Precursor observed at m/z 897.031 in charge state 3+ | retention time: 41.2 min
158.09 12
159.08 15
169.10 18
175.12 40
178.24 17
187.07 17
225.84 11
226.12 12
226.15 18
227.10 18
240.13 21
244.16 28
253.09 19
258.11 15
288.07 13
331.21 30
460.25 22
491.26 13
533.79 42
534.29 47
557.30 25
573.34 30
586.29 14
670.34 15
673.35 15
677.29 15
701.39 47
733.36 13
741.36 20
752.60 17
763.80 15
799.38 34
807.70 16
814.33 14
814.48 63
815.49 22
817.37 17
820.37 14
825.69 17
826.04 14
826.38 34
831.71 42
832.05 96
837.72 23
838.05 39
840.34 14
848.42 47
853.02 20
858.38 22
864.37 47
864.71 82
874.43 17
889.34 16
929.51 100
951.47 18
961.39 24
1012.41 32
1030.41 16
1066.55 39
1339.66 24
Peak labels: 175.12 = y1, 331.21 = y3, 460.25 = y4, 573.34 = y5, 701.39 = y6, 814.48 = y7, 929.51 = y8, 1066.55 = y9, 533.79 = y9^2, 1339.66 = y12, 670.34 = y12^2, 741.36 = y14^2, 159.08 = b2, 158.09 = y1-17, 864.37 = precursor-98^3, 258.11 = internal DAA, 534.29 = y9^2 isotope, 864.71 = precursor-98^3 isotope
Proposed peptides:
1. TGES[Phospho]ARS[Phospho]EDDAASGEHDIQIEGVR 65%
2. T[Phospho]GESARS[Phospho]EDDAASGEHDIQIEGVR 10%
3. T[Phospho]GES[Phospho]ARSEDDAASGEHDIQIEGVR 10%
4. something unlisted 15%
Protein: Synaptic vesicle 2-related protein (Svop, Q8BFT9)
Protein positions: 19-42
Species: Mus musculus
Precursor neutral mass: 2688.071 Da

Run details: Sample: Mus musculus. The sample: strain: C57; material: sensorimotor cortex homogenate; treatment: monomeric alpha-synuclein (control); time: 3 months post-injection; extract: phosphopeptide enrichment (PolyMAC). Proteins were subjected to digestion with trypsin. Instrument: Orbitrap Fusion Lumos; fragmentation: HCD.